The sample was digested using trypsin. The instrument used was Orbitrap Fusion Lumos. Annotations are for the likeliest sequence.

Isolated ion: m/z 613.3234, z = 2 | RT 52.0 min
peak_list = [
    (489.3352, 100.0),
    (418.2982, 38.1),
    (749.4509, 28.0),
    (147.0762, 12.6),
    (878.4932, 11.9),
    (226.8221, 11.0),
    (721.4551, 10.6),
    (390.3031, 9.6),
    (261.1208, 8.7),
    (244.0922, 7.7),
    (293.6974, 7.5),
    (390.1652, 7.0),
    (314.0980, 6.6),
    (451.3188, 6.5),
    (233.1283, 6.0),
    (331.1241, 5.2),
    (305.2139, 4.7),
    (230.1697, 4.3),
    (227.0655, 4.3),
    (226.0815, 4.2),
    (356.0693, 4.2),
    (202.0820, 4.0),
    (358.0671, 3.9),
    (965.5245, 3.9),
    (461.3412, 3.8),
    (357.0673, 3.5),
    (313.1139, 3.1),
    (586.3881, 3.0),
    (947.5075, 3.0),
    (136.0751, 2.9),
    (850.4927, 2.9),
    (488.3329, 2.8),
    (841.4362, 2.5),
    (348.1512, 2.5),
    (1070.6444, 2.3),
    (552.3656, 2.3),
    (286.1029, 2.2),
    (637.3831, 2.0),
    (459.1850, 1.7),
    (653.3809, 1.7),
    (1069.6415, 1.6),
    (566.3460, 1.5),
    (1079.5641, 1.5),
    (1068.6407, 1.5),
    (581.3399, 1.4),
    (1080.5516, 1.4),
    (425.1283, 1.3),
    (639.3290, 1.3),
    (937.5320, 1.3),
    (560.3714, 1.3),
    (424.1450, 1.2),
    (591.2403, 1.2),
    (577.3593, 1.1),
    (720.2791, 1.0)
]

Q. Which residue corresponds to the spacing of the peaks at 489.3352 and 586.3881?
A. Observed 97.0529, residue mass 97.0528, matched to proline (P).

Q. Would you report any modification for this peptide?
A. Yes. Present: a TMTpro tag on the N-terminus.

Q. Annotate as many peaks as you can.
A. b2 = 489.3352, b1 = 418.2982, b4 = 749.4509, y1 = 147.0762, b5 = 878.4932, a4 = 721.4551, a1 = 390.3031, y2 = 261.1208, y2-NH3 = 244.0922, internal-PYE = 390.1652, y3-NH3 = 331.1241, whole tag = 305.2139, internal-SN = 202.0820, b6 = 965.5245, a2 = 461.3412, b3 = 586.3881, b6-H2O = 947.5075, imm. Y = 136.0751, a5 = 850.4927, y3 = 348.1512, y4-H2O = 459.1850, b7 = 1079.5641, a6 = 937.5320, internal-PYESN = 591.2403, y6-NH3 = 720.2791

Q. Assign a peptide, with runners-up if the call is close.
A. [TMTpro]-LAPYESNQ (99%)

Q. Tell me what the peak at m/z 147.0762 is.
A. Assignment for m/z 147.0762: y1, i.e. the last residue (Q), charge 1+.

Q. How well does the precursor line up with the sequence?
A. The computed m/z is 613.3228; the error is therefore +0.9 ppm.

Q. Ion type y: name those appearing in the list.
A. y1, y2 and y3.

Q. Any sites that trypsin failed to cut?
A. There are none.